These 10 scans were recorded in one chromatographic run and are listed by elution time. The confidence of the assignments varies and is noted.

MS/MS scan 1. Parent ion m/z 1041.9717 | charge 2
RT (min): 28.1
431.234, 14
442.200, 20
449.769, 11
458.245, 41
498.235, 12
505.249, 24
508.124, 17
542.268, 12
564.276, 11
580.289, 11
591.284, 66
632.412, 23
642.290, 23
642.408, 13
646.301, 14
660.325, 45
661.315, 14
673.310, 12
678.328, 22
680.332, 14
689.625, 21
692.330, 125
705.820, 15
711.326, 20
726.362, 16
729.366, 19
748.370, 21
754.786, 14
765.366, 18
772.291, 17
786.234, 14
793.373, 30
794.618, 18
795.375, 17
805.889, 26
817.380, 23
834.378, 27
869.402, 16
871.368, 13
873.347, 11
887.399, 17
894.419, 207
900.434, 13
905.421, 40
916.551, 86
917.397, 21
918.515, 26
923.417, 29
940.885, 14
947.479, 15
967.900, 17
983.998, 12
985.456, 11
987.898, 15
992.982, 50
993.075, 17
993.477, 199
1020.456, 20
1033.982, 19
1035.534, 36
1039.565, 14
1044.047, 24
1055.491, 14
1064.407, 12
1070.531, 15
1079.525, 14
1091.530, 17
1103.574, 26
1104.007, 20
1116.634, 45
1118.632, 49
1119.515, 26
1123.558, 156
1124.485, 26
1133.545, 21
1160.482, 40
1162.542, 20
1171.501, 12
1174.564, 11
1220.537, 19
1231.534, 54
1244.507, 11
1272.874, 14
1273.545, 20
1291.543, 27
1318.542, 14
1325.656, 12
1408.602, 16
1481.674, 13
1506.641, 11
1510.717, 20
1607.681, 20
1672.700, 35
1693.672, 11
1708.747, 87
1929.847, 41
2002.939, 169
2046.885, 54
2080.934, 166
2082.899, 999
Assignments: none
Interpretation: no reliable match

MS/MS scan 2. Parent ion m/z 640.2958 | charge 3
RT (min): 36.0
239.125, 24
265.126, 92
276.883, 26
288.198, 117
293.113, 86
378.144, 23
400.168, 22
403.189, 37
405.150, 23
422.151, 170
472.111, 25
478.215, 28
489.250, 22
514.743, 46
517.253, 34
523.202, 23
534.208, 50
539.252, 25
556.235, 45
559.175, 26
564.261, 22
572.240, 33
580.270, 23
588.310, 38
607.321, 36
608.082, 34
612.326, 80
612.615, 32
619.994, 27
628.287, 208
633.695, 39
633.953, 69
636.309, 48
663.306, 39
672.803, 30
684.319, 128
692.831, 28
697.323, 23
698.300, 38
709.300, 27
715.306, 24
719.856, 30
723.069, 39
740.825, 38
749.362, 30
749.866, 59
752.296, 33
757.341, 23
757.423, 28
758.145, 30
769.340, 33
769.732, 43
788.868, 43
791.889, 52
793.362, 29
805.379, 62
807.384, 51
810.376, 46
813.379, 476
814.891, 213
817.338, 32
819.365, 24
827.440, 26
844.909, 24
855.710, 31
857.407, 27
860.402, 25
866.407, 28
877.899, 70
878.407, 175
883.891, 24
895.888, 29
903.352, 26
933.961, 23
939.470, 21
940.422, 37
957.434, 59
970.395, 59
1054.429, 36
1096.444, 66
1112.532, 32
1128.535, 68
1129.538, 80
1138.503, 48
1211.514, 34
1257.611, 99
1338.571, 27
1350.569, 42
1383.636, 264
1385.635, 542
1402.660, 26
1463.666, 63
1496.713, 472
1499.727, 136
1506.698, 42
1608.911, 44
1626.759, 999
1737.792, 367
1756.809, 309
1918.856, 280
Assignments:
| m/z | ion |
|---|---|
| 692.831 | y11++ |
| 749.362 | y12++ |
| 1626.759 | y13 |
| 293.113 | b2 |
| 422.151 | b3 |
| 866.407 | b7 |
| 793.362 | y6-H2O |
| 684.319 | y11-NH3++ |
| 805.379 | y13-NH3++ |
| 1918.856 | precursor |
Interpretation: EYEISMLNQM(ox)SWLMK
Confidence: about even
Other candidates: EYEISMLNQMSWLM(ox)K, less likely

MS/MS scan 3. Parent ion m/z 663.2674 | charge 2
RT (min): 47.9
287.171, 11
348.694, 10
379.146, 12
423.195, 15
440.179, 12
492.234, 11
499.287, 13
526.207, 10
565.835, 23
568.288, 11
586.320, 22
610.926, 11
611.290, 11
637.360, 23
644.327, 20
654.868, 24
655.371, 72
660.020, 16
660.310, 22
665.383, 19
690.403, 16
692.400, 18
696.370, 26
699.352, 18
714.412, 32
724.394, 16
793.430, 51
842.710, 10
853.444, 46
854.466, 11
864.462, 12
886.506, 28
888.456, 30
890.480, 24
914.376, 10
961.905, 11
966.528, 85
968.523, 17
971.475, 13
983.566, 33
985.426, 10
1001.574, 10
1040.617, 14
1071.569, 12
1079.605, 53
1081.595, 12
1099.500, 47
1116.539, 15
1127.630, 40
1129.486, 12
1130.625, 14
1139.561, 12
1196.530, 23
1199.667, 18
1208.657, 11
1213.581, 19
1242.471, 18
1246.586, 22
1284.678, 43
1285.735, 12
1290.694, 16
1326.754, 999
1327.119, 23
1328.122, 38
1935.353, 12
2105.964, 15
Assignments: none
Interpretation: unidentified

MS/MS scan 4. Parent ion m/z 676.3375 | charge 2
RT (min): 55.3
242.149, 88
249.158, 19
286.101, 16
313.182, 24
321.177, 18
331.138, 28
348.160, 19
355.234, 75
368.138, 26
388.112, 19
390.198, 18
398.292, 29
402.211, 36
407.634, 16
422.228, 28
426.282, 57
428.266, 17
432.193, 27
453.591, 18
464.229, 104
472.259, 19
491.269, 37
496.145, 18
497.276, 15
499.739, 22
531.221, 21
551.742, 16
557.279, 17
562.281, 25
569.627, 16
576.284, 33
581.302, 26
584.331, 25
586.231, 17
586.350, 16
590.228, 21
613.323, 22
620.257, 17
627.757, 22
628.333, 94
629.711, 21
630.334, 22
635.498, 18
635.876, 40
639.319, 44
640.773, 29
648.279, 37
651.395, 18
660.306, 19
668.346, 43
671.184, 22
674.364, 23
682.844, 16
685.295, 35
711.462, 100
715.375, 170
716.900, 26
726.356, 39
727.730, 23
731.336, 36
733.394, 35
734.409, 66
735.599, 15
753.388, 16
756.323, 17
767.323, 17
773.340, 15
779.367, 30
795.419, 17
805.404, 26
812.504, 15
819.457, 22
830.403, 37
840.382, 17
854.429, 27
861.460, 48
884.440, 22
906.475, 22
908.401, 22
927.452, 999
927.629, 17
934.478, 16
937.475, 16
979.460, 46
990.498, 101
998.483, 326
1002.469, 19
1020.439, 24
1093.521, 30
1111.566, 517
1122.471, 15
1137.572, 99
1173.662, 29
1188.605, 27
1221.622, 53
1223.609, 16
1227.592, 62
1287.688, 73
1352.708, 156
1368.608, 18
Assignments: none
Interpretation: no confident match

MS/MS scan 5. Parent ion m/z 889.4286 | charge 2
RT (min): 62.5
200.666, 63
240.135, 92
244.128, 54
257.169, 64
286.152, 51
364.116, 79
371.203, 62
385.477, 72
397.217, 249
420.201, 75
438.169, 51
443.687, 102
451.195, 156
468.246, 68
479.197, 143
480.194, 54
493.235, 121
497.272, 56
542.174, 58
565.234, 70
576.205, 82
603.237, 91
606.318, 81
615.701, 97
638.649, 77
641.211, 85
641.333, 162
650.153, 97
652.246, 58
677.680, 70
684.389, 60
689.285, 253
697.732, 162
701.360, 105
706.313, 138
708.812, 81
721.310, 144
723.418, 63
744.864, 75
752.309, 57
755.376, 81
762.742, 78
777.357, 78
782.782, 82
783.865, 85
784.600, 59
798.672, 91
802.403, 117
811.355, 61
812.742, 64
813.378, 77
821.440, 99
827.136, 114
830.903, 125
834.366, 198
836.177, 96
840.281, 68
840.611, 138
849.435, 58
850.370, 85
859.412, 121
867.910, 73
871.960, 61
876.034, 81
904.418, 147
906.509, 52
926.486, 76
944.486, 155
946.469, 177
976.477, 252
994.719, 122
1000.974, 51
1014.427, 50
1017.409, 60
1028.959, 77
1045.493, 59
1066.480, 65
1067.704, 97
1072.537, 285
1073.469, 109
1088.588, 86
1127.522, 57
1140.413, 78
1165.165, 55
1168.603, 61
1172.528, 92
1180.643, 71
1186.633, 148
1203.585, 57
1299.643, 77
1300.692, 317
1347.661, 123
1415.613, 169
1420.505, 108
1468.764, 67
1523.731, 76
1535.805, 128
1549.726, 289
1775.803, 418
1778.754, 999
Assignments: none
Interpretation: unknown

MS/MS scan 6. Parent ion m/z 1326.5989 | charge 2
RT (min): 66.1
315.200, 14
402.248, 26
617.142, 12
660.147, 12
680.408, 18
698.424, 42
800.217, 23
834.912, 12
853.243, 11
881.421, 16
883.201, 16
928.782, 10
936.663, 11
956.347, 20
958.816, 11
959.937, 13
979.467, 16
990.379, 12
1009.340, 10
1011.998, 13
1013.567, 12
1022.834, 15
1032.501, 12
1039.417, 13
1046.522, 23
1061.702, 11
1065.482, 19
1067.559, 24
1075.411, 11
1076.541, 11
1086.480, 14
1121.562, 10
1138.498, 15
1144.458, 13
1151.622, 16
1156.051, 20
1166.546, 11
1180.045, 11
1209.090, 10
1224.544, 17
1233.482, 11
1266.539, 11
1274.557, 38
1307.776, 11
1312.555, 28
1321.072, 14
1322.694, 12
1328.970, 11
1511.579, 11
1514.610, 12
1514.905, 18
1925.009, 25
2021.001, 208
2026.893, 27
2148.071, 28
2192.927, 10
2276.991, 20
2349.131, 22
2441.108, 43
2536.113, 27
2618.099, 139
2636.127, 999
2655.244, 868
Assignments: none
Interpretation: none found

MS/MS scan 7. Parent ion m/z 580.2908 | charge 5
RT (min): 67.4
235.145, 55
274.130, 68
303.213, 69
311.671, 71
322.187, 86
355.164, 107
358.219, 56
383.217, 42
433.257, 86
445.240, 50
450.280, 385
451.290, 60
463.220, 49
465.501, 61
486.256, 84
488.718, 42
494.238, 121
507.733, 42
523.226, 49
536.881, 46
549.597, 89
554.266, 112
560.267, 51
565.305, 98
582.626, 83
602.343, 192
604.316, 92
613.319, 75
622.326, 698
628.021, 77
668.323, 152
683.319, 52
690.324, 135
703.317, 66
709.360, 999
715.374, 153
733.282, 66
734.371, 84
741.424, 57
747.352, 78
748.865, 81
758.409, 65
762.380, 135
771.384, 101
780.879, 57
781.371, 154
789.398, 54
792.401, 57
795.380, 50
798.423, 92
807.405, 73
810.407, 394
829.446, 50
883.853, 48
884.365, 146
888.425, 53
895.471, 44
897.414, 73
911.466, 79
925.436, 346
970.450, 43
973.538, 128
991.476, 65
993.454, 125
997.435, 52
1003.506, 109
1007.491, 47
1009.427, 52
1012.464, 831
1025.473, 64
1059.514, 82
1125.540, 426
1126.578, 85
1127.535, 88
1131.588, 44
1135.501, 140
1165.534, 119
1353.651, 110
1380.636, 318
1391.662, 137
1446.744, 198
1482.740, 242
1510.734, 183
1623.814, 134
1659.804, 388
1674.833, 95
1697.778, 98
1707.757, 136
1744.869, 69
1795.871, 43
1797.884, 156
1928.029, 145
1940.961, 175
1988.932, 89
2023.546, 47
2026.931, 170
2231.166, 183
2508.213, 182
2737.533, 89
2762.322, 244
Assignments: none
Interpretation: none found

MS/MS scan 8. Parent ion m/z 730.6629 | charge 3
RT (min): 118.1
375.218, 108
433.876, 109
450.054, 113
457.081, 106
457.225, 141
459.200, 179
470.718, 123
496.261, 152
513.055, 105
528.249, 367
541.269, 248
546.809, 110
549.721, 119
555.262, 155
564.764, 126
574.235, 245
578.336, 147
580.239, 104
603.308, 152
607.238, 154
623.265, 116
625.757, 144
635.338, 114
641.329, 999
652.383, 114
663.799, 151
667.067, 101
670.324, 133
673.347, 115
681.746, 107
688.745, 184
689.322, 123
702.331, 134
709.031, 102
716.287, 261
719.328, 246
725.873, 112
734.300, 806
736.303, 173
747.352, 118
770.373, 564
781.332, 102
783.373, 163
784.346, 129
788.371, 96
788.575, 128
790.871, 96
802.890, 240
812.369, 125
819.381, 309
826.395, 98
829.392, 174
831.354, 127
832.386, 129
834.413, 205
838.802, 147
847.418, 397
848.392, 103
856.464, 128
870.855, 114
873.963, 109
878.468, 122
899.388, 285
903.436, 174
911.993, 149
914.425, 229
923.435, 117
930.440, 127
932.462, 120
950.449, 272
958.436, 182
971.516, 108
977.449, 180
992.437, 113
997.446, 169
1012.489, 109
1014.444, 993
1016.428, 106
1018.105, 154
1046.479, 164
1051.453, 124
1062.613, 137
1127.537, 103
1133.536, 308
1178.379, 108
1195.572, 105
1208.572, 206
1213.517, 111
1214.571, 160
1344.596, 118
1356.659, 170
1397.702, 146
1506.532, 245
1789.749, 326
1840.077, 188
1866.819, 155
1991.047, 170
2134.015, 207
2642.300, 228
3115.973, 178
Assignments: none
Interpretation: no reliable match

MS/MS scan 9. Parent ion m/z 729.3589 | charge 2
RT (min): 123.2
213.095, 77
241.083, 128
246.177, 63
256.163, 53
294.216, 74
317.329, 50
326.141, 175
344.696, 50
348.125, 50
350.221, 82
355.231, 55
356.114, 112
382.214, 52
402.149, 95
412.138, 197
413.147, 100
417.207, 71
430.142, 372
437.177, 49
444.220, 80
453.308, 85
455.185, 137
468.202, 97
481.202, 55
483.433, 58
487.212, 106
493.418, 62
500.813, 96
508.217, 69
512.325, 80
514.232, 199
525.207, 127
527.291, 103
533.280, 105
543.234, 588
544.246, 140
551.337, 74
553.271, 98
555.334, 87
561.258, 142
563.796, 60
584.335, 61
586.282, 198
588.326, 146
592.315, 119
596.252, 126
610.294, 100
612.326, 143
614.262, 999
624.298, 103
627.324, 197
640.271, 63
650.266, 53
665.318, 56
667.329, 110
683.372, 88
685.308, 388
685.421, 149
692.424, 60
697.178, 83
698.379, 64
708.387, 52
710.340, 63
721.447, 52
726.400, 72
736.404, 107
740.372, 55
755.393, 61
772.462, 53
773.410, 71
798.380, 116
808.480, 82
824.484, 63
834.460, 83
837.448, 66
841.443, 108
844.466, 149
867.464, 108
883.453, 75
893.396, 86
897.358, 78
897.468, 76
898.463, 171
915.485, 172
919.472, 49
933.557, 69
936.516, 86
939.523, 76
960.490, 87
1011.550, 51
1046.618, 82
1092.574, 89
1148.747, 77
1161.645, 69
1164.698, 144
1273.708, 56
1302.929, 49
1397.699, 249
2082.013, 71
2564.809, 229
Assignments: none
Interpretation: no confident match

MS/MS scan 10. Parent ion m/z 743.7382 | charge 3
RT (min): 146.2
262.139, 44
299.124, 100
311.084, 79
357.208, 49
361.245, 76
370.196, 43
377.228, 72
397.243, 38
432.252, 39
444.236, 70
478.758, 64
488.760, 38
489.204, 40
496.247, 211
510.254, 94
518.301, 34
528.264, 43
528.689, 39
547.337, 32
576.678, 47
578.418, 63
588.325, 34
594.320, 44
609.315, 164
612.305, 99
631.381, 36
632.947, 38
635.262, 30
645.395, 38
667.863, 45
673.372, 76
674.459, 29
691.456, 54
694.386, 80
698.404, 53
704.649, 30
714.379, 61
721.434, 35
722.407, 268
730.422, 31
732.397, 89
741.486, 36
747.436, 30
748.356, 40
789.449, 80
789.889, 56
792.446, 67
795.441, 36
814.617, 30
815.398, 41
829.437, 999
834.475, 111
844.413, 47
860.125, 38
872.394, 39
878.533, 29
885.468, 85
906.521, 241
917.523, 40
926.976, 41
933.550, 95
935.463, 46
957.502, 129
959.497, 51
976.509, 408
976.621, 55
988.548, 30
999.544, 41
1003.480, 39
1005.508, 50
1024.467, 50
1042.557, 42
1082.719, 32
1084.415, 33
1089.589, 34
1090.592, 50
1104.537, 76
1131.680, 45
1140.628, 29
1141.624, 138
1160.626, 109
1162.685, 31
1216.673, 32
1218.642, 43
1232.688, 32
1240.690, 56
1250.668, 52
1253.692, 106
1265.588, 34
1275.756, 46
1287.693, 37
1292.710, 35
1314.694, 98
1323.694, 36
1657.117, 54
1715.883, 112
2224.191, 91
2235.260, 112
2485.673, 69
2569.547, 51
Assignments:
| m/z | ion |
|---|---|
| 262.139 | y2 |
| 432.252 | y4 |
| 588.325 | y6 |
| 732.397 | y8 |
| 829.437 | y9 |
| 976.509 | y10 |
| 488.760 | y10++ |
| 1089.589 | y11 |
| 1160.626 | y12 |
| 1323.694 | y13 |
| 694.386 | b7 |
| 906.521 | b9 |
| 1140.628 | b11 |
| 1253.692 | b12 |
| 714.379 | y8-H2O |
| 959.497 | y10-NH3 |
| 878.533 | a9 |
| 397.243 | PSLV internal |
| 510.254 | PDPSL internal |
Interpretation: LAPDPSLVIYAIFPSGGVVADK
Confidence: highly likely
Modified residues: none | Chemical formula: C105H165N23O30 | Calculated mass: 2228.2093 Da | Protein match: Alpha-2-macroglobulin-like protein 1 (A2ML1, A8K2U0)

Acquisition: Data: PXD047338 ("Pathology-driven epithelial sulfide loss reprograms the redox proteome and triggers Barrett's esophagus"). Biological source: Homo sapiens. The sample: material: esophageal biopsy. Enzymatic digestion was performed using trypsin. The instrument was timsTOF Pro 2.